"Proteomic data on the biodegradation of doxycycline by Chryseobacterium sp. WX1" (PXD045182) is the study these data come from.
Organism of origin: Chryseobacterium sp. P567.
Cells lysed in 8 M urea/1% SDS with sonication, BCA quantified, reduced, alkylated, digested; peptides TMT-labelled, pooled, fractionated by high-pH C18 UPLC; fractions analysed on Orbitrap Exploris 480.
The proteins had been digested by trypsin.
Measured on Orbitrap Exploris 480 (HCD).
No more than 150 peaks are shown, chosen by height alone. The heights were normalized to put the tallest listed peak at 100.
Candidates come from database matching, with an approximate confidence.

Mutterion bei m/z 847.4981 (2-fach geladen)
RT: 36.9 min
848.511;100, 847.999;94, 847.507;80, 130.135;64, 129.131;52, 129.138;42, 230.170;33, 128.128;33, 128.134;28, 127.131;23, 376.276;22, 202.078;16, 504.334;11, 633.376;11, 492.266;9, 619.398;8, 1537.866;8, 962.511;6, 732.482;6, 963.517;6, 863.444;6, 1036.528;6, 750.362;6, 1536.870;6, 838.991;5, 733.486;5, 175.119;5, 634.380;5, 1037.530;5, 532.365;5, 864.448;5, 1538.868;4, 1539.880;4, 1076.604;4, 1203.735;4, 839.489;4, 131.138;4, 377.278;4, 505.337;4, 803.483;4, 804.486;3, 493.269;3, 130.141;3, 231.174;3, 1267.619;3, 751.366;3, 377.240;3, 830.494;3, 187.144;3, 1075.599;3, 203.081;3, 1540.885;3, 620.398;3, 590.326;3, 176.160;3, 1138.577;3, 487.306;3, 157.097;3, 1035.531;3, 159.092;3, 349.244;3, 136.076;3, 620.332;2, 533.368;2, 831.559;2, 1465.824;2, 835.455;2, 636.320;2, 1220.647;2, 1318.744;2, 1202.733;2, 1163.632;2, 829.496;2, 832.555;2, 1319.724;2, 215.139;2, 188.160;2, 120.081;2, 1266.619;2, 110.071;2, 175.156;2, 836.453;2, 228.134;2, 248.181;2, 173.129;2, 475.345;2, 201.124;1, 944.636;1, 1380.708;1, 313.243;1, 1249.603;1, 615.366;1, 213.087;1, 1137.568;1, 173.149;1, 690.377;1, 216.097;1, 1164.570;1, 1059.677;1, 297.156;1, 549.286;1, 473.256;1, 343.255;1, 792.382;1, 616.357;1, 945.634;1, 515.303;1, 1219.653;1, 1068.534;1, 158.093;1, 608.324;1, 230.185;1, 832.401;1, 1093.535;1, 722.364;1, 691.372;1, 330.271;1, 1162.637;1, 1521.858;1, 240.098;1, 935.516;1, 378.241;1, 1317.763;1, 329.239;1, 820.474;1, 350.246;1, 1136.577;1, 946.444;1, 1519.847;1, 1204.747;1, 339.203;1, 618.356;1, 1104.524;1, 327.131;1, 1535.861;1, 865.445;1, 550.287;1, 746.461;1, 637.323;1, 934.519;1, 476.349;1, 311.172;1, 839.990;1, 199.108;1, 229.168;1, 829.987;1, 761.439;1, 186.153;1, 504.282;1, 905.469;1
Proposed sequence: [+229.1629]-FDGSNLVLSGVK[+229.1629] - high, 99%
Calculated mass: 1692.9816 Da | Error: +0.0 ppm | Bond coverage: 11 of 11 | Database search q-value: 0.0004 | Termini: one end was not made by the enzyme | Residues the ladder does not order: none
Labelled peaks:
376.28: y1+
475.35: y2+
532.37: y3+
619.40: y4+
732.48: y5+
831.56: y6+
944.64: y7+
1202.73: y10+
1317.76: y11+
377.24: b1+
492.27: b2+
549.29: b3+
636.32: b4+
750.36: b5+
863.44: b6+
962.51: b7+
1075.60: b8+
1162.64: b9+
1219.65: b10+
349.24: a1+
608.32: a4+
722.36: a5+
835.46: a6+
934.52: a7+
838.99: prec-NH3++
120.08: imm. F
230.17: cleaved tag
127.13: tag reporter
128.13: tag reporter
128.13: tag reporter
129.13: tag reporter
129.14: tag reporter
130.14: tag reporter
130.14: tag reporter
131.14: tag reporter
231.17: cleaved tag iso1
350.25: a1+ iso1
377.28: y1+ iso1
378.24: b1+ iso1
476.35: y2+ iso1
493.27: b2+ iso1
533.37: y3+ iso1
550.29: b3+ iso1
620.40: y4+ iso1
637.32: b4+ iso1
733.49: y5+ iso1
751.37: b5+ iso1
832.56: y6+ iso1
836.45: a6+ iso1
839.49: prec-NH3++ iso1
839.99: prec-NH3++ iso2
864.45: b6+ iso1
865.45: b6+ iso2
945.63: y7+ iso1
963.52: b7+ iso1